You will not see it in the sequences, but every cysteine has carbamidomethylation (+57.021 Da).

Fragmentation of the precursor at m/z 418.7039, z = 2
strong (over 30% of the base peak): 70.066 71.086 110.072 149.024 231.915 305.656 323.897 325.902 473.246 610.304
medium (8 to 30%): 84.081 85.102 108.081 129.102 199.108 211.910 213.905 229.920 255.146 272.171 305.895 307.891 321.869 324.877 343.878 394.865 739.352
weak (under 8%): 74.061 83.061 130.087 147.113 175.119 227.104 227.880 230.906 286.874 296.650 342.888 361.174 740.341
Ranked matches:
1. PEHSNPR 98%
Mods: none | Elemental formula: C34H53N13O12 | Calculated mass: 835.3937 Da | Precursor mass error: -0.5 ppm | Share of listed intensity explained: 42% | Bond coverage: 5 of 6 | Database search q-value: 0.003 | Precursor neutral mass: 835.393 Da
Peaks accounted for: 70.066 -> imm P, 110.072 -> imm H, 175.119 -> y1, 199.108 -> a2, 227.104 -> b2, 255.146 -> y2-NH3, 272.171 -> y2, 296.650 -> y5-H2O^2, 305.656 -> y5^2, 361.174 -> y6-H2O^2, 473.246 -> y4, 610.304 -> y5, 739.352 -> y6

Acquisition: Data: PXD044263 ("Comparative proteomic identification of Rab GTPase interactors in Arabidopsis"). Source species: Arabidopsis thaliana. Conditions of this sample: strain: Col-0; material: roots; treatment: naphthyl acetic acid; dose: 5 µM; time: 3 days after treatment (17 days growth); medium: 0.3x Murashige and Skoog, 1% sucrose, liquid; extract: anti-GFP co-immunoprecipitation of crosslinked microsomes. The proteins were cleaved with trypsin. Acquisition instrument: Q Exactive.